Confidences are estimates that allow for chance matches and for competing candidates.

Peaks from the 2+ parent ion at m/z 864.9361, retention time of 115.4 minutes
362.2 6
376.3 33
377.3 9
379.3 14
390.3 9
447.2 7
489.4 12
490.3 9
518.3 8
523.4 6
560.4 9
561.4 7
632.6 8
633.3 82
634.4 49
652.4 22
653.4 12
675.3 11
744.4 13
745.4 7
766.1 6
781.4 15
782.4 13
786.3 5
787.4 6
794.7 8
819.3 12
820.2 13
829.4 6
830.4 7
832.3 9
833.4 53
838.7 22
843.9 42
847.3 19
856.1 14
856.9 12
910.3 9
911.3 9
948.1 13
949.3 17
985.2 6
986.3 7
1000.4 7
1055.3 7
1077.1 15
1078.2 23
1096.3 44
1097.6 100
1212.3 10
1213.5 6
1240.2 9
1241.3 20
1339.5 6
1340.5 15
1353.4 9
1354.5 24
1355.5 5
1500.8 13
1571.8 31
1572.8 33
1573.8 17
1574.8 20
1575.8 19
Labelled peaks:
376.3 y(1)
489.4 y(2)
652.4 y(3)
781.4 y(4)
910.3 y(5)
1096.3 y(6)
1339.5 y(9)
390.3 b(1)
447.2 b(2)
518.3 b(3)
633.3 b(4)
819.3 b(5)
948.1 b(6)
1240.2 b(8)
1353.4 b(9)
362.2 a(1)
856.1 p-H2O++
377.3 y(1) iso1
Top hit: (+229.16)-C(+57.02)GADWEEYIK(+229.16), firm
Modifications: a TMT 6/10/11-plex tag on the N-terminus, carbamidomethylation on C1 and a TMT 6/10/11-plex tag on K10
Molecular formula: C72[13C]8H119N15[15N]2O23S
Explained intensity: 29%
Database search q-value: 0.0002
Protein match: Damage-control phosphatase ARMT1 (ARMT1, Q9H993)
Neutral mass: 1727.858 Da

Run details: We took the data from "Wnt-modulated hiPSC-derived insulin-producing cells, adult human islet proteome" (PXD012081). Taxonomy: Homo sapiens. The digesting enzyme was trypsin. Tandem mass spectra were obtained on Orbitrap Fusion by means of CID fragmentation. MS2 resolution: low (0.5 m/z tolerance).